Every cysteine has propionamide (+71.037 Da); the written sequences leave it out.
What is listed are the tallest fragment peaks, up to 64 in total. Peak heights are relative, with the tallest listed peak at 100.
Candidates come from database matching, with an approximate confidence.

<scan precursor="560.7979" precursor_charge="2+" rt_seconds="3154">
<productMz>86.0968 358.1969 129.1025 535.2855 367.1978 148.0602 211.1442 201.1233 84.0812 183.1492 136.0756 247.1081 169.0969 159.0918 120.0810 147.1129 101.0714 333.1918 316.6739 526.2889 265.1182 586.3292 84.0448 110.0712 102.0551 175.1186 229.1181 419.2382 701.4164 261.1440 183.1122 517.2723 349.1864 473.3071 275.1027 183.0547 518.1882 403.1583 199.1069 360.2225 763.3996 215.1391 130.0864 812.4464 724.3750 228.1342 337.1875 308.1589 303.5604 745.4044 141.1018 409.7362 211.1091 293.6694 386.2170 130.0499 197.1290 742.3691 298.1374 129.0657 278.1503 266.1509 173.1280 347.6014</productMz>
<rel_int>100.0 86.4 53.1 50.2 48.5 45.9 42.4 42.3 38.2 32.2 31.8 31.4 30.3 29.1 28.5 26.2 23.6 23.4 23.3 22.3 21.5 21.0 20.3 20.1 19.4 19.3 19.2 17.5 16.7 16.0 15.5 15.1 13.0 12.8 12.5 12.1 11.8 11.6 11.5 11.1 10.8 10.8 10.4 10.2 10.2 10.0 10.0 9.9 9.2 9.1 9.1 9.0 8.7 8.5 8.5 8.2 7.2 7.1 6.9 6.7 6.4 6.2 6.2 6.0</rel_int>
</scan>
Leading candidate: EVPAPTPAPLE 99%
Mods: none
Elemental formula: C51H81N11O17
Monoisotopic mass: 1119.5812 Da
Mass error: +0.1 ppm
Cleavages seen: 5 of 10
Taxon: Bos taurus
Observed mass: 1119.581 Da
Annotated peaks: 84.0448 [imm E-H2O]; 86.0968 [imm L/I]; 102.0551 [a1]; 130.0499 [y1-H2O]; 148.0602 [y1]; 201.1233 [a2]; 211.1091 [b2-H2O]; 229.1181 [b2]; 261.1440 [y2]; 266.1509 [internal PAP]; 308.1589 [b3-H2O]; 358.1969 [y3]; 367.1978 [internal PAPT]; 526.2889 [y5]; 535.2855 [internal PAPTPA]; 763.3996 [b8]

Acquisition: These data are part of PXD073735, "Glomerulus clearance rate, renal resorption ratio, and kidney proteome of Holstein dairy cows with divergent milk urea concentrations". The sample comes from Bos taurus. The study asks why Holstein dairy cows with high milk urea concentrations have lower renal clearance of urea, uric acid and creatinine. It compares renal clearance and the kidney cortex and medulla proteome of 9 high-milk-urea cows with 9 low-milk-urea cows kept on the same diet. The sample: strain: German Holstein; material: kidney cortex and medulla; medium: total mixed ration, 15% crude protein. Proteins were proteolysed with trypsin. Spectra from Q Exactive HF.